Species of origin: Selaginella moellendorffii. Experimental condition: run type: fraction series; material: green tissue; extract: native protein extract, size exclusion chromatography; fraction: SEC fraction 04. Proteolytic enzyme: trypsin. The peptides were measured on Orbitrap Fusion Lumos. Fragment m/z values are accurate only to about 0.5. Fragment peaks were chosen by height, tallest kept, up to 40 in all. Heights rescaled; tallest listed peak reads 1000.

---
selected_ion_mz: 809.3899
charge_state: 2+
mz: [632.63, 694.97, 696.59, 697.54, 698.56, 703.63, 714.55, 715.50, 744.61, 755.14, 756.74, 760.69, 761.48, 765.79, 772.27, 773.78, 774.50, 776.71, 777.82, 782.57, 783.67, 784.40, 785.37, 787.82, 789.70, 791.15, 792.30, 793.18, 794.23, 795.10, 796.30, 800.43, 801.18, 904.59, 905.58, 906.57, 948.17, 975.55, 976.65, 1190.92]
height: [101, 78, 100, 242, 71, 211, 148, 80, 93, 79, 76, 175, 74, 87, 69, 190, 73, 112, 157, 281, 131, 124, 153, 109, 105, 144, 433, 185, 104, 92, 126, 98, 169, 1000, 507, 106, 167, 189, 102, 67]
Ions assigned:
m/z 904.59: y9
m/z 905.58: y9 iso1
m/z 697.54: b7-NH3
m/z 703.63: y14 2+
m/z 975.55: y10
m/z 714.55: b7
m/z 976.65: y10 iso1
m/z 696.59: b7-H2O
m/z 800.43: p-H2O 2+
m/z 715.50: b7 iso1
m/z 698.56: b7-NH3 iso1
Assignment: LVSQNTAPGGDENTSK
Assignment confidence: high, 90%
Theoretical neutral mass: 1616.7642 Da
Error: +0.7 ppm
Cleavages seen: 3 of 15
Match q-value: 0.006
Protein's organism: Selaginella moellendorffii
Order taken from the database: L1-V2, S3-T6, P8-K16